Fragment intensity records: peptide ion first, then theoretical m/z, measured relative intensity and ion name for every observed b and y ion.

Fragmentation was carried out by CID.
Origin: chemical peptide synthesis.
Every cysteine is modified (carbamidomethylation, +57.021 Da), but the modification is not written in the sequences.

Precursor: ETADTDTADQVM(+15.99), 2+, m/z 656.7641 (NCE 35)
265.122 (27) [y2]
302.135 (2) [b3]
393.180 (12) [y3]
417.162 (7) [b4]
508.207 (72) [y4]
518.209 (31) [b5]
579.244 (52) [y5]
633.236 (35) [b6]
680.292 (39) [y6]
734.284 (38) [b7]
795.319 (37) [y7]
805.321 (76) [b8]
896.367 (20) [y8]
920.348 (25) [b9]
1011.394 (11) [y9]
1048.406 (40) [b10]
1147.475 (100) [b11]

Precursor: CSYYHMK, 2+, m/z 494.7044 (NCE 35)
147.113 (11) [y1]
248.070 (24) [b2]
278.153 (35) [y2]
289.641 (1) [y4(2+)]
356.131 (2) [b5(2+)]
371.173 (14) [y5(2+)]
411.133 (21) [b3]
414.689 (4) [y6(2+)]
415.212 (35) [y3]
421.652 (7) [b6(2+)]
574.197 (5) [b4]
578.276 (50) [y4]
711.255 (39) [b5]
741.339 (100) [y5]
828.371 (19) [y6]
842.296 (58) [b6]

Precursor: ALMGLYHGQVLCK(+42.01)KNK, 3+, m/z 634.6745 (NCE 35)
185.128 (1) [b2]
373.190 (2) [b4]
416.739 (1) [y6(2+)]
486.274 (2) [b5]
530.303 (8) [y8(2+)]
535.776 (3) [b10(2+)]
558.813 (2) [y9(2+)]
559.356 (3) [y4]
627.343 (8) [y10(2+)]
708.874 (21) [y11(2+)]
719.387 (2) [y5]
765.417 (9) [y12(2+)]
786.397 (3) [b7]
793.927 (60) [y13(2+)]
832.471 (1) [y6]
859.447 (100) [y14(2+)]
878.455 (1) [b15(2+)]
1070.545 (1) [b10]

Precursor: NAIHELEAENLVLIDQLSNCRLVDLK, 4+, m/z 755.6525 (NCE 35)
260.197 (5) [y2]
439.722 (1) [b8(2+)]
452.258 (3) [y7(2+)]
474.292 (1) [y4]
504.243 (7) [b9(2+)]
509.279 (13) [y8(2+)]
525.284 (2) [y13(3+)]
552.795 (9) [y9(2+)]
561.265 (18) [b10(2+)]
562.978 (4) [y14(3+)]
565.273 (2) [b5]
587.376 (2) [y5]
596.001 (8) [y15(3+)]
609.337 (14) [y10(2+)]
617.807 (32) [b11(2+)]
633.696 (3) [y16(3+)]
667.341 (38) [b12(2+)]
671.710 (3) [y17(3+)]
673.366 (9) [y11(2+)]
678.357 (5) [b6]
714.724 (7) [y18(3+)]
723.883 (18) [b13(2+)]
730.880 (15) [y12(2+)]
738.403 (19) [y19(3+)]
743.477 (7) [y6]
780.425 (3) [b14(2+)]
781.418 (4) [y20(3+)]
787.422 (59) [y13(2+)]
807.400 (8) [b7]
811.745 (3) [b21(3+)]
819.112 (3) [y21(3+)]
843.964 (100) [y14(2+)]
849.439 (3) [b22(3+)]
862.127 (4) [y22(3+)]
878.437 (6) [b8]
882.462 (3) [b23(3+)]
893.498 (85) [y15(2+)]
901.968 (5) [b16(2+)]
903.508 (9) [y7]
907.813 (5) [y23(3+)]
920.804 (8) [b24(3+)]
945.508 (9) [y24(3+)]
950.040 (4) [y16(2+)]
958.510 (9) [b17(2+)]
1002.026 (4) [b18(2+)]
1007.062 (7) [y17(2+)]
1007.479 (16) [b9]
1017.551 (3) [y8]
1059.047 (12) [b19(2+)]
1071.583 (3) [y18(2+)]
1107.102 (1) [y19(2+)]
1121.522 (6) [b10]
1234.606 (2) [b11]
1333.675 (1) [b12]

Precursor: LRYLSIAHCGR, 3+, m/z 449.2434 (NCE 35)
175.119 (4) [y1]
232.140 (11) [y2]
265.119 (67) [y4(2+)]
270.192 (5) [b2]
300.637 (42) [y5(2+)]
317.190 (4) [b5(2+)]
357.179 (8) [y6(2+)]
373.732 (4) [b6(2+)]
392.171 (84) [y3]
400.695 (8) [y7(2+)]
409.250 (3) [b7(2+)]
433.256 (6) [b3]
477.780 (20) [b8(2+)]
529.230 (100) [y4]
538.769 (10) [y9(2+)]
546.340 (5) [b4]
557.795 (10) [b9(2+)]
586.306 (4) [b10(2+)]
600.267 (58) [y5]
616.819 (9) [y10(2+)]
633.372 (46) [b5]
713.351 (4) [y6]
746.456 (42) [b6]
800.383 (5) [y7]
817.493 (46) [b7]

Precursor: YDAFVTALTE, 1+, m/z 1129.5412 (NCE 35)
362.192 (3) [y3]
433.229 (9) [y4]
534.277 (17) [y5]
596.271 (3) [b5]
633.345 (3) [y6]
697.319 (10) [b6]
768.356 (45) [b7]
780.414 (7) [y7]
851.451 (23) [y8]
881.440 (100) [b8]
966.478 (1) [y9]
982.488 (84) [b9]

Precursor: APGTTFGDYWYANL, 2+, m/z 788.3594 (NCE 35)
246.145 (6) [y2]
317.182 (6) [y3]
428.214 (6) [b5]
480.245 (15) [y4]
575.282 (9) [b6]
632.304 (4) [b7]
666.325 (100) [y5]
747.331 (9) [b8]
829.388 (2) [y6]
910.394 (30) [b9]
1001.436 (6) [y8]
1096.473 (83) [b10]
1148.505 (9) [y9]
1259.537 (36) [b11]
1330.574 (45) [b12]

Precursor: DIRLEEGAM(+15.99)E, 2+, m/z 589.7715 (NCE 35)
229.118 (2) [b2]
295.096 (42) [y2]
366.133 (4) [y3]
385.219 (17) [b3]
423.154 (22) [y4]
442.727 (8) [b8(2+)]
475.716 (2) [y8(2+)]
498.303 (12) [b4]
516.245 (100) [b9(2+)]
532.258 (3) [y9(2+)]
552.197 (29) [y5]
627.346 (47) [b5]
681.240 (6) [y6]
756.389 (47) [b6]
794.324 (17) [y7]
813.410 (8) [b7]
884.447 (85) [b8]
950.425 (13) [y8]
1031.483 (31) [b9]

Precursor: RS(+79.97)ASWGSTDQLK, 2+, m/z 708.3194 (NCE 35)
260.197 (10) [y2]
324.107 (17) [b2]
346.185 (6) [y6(2+)]
363.142 (2) [b6(2+)]
374.695 (6) [y7(2+)]
388.255 (67) [y3]
395.144 (3) [b3]
406.658 (9) [b7(2+)]
467.735 (8) [y8(2+)]
482.176 (12) [b4]
503.282 (16) [y4]
511.251 (3) [y9(2+)]
514.695 (10) [b9(2+)]
578.725 (15) [b10(2+)]
604.330 (19) [y5]
630.269 (67) [y11(2+)]
635.267 (46) [b11(2+)]
668.255 (100) [b5]
691.362 (95) [y6]
725.277 (28) [b6]
748.384 (45) [y7]
812.309 (6) [b7]
913.356 (4) [b8]
934.463 (41) [y8]
1021.495 (16) [y9]
1028.383 (56) [b9]
1092.532 (31) [y10]
1156.442 (22) [b10]
1259.530 (5) [y11]
1269.526 (36) [b11]

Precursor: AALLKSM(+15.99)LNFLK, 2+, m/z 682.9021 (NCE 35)
256.166 (15) [b3]
260.197 (10) [y2]
369.250 (8) [b4]
407.265 (22) [y3]
422.752 (1) [b8(2+)]
479.773 (3) [b9(2+)]
497.345 (2) [b5]
498.781 (16) [y8(2+)]
521.308 (3) [y4]
555.323 (60) [y9(2+)]
609.849 (2) [b11(2+)]
611.865 (100) [y10(2+)]
634.392 (4) [y5]
647.384 (11) [y11(2+)]
781.428 (2) [y6]
844.496 (2) [b8]
868.460 (1) [y7]
958.539 (19) [b9]
996.555 (54) [y8]
1105.607 (18) [b10]
1109.639 (14) [y9]
1218.692 (30) [b11]
1222.723 (2) [y10]

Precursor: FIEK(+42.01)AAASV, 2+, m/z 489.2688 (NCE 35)
205.118 (48) [y2]
261.160 (7) [b2]
276.155 (50) [y3]
347.193 (29) [y4]
351.695 (1) [b6(2+)]
359.193 (1) [y7(2+)]
387.213 (10) [b7(2+)]
390.202 (9) [b3]
415.735 (6) [y8(2+)]
418.230 (18) [y5]
430.729 (56) [b8(2+)]
560.308 (19) [b4]
588.335 (10) [y6]
631.345 (44) [b5]
702.382 (100) [b6]
717.378 (4) [y7]
773.419 (91) [b7]
830.462 (2) [y8]
860.451 (51) [b8]